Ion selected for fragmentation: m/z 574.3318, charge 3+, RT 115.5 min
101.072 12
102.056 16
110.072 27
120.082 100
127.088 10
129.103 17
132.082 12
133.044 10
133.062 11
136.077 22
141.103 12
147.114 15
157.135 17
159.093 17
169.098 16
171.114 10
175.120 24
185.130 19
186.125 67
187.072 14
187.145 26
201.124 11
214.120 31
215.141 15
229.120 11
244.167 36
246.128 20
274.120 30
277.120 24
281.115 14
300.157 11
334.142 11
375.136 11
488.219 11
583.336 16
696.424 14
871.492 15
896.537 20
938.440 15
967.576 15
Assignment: NVIALDQASILTHLGR (highly likely, 90%)
Modifications: none
Formula: C75H129N23O23
Monoisotopic mass: 1719.9632 Da
Precursor mass error: +6.0 ppm
Cleavages seen: 6 of 15
Species: Candida albicans
Precursor neutral mass: 1719.974 Da
Annotated peaks: y1 at 175.12 | y5 at 583.34 | y6 at 696.42 | y8 at 896.54 | y9 at 967.58 | b2 at 214.12 | a2 at 186.13 | int ALD at 300.16 | imm(Q) at 101.07 | imm(H) at 110.07

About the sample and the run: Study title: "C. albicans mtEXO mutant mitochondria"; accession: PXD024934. Sample from Candida albicans. Sample conditions: material: isolated mitochondria; extract: FASP trypsin digest. Digestion was done with trypsin. Spectra were recorded on LTQ Orbitrap Elite using HCD fragmentation.